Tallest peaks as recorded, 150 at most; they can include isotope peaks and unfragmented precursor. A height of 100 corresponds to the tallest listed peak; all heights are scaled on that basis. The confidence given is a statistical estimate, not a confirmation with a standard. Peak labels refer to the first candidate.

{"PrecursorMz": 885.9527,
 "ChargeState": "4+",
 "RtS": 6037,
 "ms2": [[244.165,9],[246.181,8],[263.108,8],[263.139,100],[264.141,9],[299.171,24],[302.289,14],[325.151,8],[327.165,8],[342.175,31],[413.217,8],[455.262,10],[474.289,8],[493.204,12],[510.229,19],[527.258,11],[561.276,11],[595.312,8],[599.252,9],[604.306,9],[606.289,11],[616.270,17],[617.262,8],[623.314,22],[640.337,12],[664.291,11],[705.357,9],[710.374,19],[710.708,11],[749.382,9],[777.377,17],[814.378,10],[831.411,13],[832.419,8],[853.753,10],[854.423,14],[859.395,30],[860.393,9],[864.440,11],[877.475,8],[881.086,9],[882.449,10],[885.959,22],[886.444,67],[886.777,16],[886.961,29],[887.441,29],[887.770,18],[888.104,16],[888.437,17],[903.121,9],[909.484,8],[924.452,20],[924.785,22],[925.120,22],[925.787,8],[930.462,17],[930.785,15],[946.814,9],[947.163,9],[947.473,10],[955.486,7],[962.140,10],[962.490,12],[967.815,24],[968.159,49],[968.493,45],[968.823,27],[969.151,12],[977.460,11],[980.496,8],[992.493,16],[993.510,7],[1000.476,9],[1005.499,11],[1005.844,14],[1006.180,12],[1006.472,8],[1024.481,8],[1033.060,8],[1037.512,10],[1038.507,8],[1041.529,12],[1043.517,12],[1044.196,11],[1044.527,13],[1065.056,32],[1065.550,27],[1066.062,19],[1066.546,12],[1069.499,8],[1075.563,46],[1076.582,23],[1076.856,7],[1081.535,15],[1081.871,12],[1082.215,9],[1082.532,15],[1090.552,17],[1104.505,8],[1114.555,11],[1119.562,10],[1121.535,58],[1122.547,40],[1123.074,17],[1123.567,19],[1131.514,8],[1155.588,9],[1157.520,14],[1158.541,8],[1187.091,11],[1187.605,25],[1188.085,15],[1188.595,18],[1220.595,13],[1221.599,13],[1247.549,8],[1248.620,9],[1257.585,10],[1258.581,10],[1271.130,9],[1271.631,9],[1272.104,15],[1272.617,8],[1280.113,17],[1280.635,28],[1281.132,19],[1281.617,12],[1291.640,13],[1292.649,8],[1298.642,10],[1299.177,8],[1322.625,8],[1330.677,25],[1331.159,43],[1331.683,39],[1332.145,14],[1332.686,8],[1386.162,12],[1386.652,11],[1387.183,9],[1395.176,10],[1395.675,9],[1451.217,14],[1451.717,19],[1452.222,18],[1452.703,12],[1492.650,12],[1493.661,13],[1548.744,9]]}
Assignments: 246.181 [y2 +VK], 474.289 [y4 +DL], 877.475 [y7 +M(+15.99)QK], 992.493 [y8 +D], 1121.535 [y9 +E], 561.276 [y9^2], 1220.595 [y10 +V], 1291.640 [y11 +A], 710.374 [y12^2 +Q], 1548.744 [y13 +E], 831.411 [y14^2 +L], 1065.056 [y18^2], 1187.091 [y20^2 +ED], 1280.113 [y21^2 +W], 853.753 [y21^3], 1330.677 [y22^2 +T], 1451.217 [y24^2 +LQ], 967.815 [y24^3], 1005.499 [y25^3 +I], 1043.517 [y26^3 +N], 1081.535 [y27^3 +N], 299.171 [b3 +ANL], 413.217 [b4 +N], 527.258 [b5 +N], 640.337 [b6 +I], 1104.505 [y9-NH3], 1033.060 [y18-CH4SO^2], 1271.130 [y21-H2O^2], 1298.642 [y22-CH4SO^2], 1386.162 [y23-NH3^2], 510.229 [b5-NH3], 623.314 [b6-NH3], 864.440 [b8-NH3], 1280.635 [b11-NH3], 342.175 [NLN internal], 1065.550 [y18^2+i], 1081.871 [y27^3+i], 1082.215 [y27^3+2i], 1122.547 [y9+i], 1221.599 [y10+i], 1271.631 [y21-H2O^2+i], 1292.649 [y11+i], 1386.652 [y23-NH3^2+i], 1451.717 [y24^2+i], 1452.222 [y24^2+2i]
Candidate sequences:
1. ANLNNILQTWEDPEKILEQAVEDM(+15.99)QKDLVK | 99%
Elemental formula: C154H250N40O53S; Calculated monoisotopic mass: 3539.7818 Da; Backbone bonds with an ion: 18 of 29; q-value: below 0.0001; From protein: Probable membrane-associated 30 kDa protein, chloroplast (Esi_0211_0017, D7FR71); Protein positions: 143-172; Observed mass: 3539.782 Da; Order taken from the database: A1-L3, L7-Q8, E11-D12, P13-I16, M24-K26, D27-L28, V29-K30

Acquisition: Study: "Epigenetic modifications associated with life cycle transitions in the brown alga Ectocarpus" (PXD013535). The material is from Ectocarpus siliculosus. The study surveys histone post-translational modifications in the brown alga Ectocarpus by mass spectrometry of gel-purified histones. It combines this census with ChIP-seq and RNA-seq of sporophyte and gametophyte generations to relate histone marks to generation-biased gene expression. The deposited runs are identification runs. The sample: strain: Ec32; material: histones from isolated nuclei; extract: acid-extracted histones, SDS-PAGE gel band, protease digest. enzyme=trypsin. Peptides were fragmented with HCD and the spectra were recorded on Q Exactive HF-X.